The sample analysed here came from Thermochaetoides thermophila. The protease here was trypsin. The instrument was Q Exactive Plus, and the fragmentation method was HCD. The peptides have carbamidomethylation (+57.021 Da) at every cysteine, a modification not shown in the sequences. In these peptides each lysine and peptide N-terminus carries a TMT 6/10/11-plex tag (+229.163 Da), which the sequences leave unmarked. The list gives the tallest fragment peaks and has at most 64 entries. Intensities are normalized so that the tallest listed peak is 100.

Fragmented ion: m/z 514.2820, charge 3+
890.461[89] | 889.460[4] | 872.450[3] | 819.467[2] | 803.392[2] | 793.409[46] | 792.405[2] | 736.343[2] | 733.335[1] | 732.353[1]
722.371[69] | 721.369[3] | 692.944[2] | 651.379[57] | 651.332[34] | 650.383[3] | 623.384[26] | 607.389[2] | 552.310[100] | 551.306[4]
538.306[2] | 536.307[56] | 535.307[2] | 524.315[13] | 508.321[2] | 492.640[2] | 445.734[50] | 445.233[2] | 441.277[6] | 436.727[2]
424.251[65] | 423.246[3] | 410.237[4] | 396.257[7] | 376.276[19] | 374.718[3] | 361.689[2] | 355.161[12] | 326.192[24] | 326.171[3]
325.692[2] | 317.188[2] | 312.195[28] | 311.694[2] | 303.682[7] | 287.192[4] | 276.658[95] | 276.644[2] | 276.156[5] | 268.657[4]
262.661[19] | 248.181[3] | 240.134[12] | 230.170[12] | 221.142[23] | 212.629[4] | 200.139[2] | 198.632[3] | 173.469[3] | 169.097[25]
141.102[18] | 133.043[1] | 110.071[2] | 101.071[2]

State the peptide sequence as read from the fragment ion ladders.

Neutral precursor mass: 1539.824 Da, from m/z 514.2820 at charge 3+.

y ladder, starting at 19.018 for water plus a proton, read from the C-terminus:
y1 376.276: +357.258 = K(+229.16)
y2 536.307: +160.031 = C(+57.02)
y3 651.332: +115.025 = D
y4 722.371: +71.039 = A
y5 793.409: +71.038 = A
y6 890.461: +97.052 = P
Difference between MH+ and the last y ion: 650.37 = an open gap

Starting from a proton (1.007), the b series reads from the N-terminus:
b1 287.192: +286.185 = G with the terminal +229.16
b2 424.251: +137.059 = H
b3 552.310: +128.059 = Q
b4 651.379: +99.069 = V
b6 819.467: +168.088 = perhaps A + P (order unknown)

Matched peptide: GHQVPAADCK. Calculated mass: 1539.823 Da.

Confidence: confident
Annotated peaks:
  376.276 y1+
  536.307 y2+
  268.657 y2++
  651.332 y3+
  326.171 y3++
  722.371 y4+
  361.689 y4++
  793.409 y5+
  890.461 y6+
  445.734 y6++
  287.192 b1+
  424.251 b2+
  212.629 b2++
  552.310 b3+
  276.658 b3++
  651.379 b4+
  326.192 b4++
  374.718 b5++
  819.467 b6+
  410.237 b6++
  872.450 y6-H2O+
  436.727 y6-H2O++
  317.188 b4-H2O++
  396.257 a2+
  524.315 a3+
  623.384 a4+
  141.102 internal PA-CO
  169.097 internal PA
  240.134 internal PAA
  355.161 internal PAAD
  101.071 imm(Q)
  110.071 imm(H)
  133.043 imm(C(cam))
  230.170 cleaved tag